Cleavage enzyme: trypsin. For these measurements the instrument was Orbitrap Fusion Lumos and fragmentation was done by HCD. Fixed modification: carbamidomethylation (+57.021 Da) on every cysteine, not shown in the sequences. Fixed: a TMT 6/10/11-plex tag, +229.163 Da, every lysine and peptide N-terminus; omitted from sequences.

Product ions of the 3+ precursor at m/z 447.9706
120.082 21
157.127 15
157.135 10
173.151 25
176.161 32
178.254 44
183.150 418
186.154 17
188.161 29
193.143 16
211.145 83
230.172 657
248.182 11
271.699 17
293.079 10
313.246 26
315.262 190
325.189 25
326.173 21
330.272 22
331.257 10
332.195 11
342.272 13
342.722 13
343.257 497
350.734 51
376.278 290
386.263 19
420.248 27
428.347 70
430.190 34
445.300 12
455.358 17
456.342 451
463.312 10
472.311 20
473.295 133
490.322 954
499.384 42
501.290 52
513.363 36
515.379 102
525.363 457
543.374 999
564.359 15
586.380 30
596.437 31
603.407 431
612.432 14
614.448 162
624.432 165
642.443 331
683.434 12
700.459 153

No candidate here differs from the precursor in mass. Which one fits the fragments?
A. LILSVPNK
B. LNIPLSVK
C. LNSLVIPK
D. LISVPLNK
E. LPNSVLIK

Choose D, LISVPLNK. Match counts for b and y ions: 4 for A, 2 for B, 2 for C, 9 for D and 2 for E.

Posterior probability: 99%
Matched peaks: PL-CO internal (183.150); PL internal (211.145); cleaved tag (230.172); a1 (315.262); PLN internal (325.189); b1 (343.257); y4(2+) (350.734); y1 (376.278); a2 (428.347); b2 (456.342); y2-H2O (472.311); y2-NH3 (473.295); y2 (490.322); a3 (515.379); b3-H2O (525.363); b3 (543.374); y3-NH3 (586.380); y3 (603.407); a4 (614.448); b4-H2O (624.432); b4 (642.443); y4-NH3 (683.434); y4 (700.459)